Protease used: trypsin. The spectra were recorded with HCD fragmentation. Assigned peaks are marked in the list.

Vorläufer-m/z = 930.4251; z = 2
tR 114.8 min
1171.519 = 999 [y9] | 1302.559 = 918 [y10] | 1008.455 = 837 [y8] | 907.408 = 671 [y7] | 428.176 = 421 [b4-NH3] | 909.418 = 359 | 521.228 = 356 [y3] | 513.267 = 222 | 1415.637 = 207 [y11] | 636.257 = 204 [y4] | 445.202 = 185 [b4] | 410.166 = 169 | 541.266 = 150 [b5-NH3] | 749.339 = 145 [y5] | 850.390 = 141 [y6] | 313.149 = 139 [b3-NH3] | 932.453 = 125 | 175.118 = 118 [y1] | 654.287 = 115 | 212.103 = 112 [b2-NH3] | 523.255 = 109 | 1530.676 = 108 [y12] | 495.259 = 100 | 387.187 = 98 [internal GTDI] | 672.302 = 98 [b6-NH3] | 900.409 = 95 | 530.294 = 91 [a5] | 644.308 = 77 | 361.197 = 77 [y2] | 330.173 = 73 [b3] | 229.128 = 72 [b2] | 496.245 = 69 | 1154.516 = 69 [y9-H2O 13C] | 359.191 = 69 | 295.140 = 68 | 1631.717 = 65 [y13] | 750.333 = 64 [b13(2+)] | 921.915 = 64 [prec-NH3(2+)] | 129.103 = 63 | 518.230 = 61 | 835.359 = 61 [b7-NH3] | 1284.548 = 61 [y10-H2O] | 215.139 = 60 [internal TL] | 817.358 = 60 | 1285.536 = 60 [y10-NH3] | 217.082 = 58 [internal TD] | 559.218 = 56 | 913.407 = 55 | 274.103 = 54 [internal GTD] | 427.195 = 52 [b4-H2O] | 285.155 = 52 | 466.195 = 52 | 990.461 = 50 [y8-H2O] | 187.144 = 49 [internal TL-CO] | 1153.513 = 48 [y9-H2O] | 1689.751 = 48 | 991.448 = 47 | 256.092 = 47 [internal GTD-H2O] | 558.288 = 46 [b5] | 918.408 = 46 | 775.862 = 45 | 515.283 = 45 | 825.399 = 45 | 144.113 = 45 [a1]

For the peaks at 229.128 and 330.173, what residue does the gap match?
A gap of 101.045 fits threonine (T), residue mass 101.048.

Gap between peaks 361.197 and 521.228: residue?
Difference 160.031, in line with cysteine (C) with carbamidomethylation (residue mass 160.031).

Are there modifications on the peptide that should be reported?
Yes, as follows: carbamylation on the N-terminus and carbamidomethylation on C13.

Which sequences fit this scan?
[+43.0058]-KGTDIMYTGTLDC[+57.0215]WR
Reliability: 0.99
Other possibilities: -

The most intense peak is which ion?
mz=1171.519; ion=y9; description=the last 9 residues (YTGTLDCWR), charge 1+

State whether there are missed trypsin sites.
Yes, 1; the enzyme did not cut after K1.

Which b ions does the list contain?
b2, b3, b4, b5 and b13.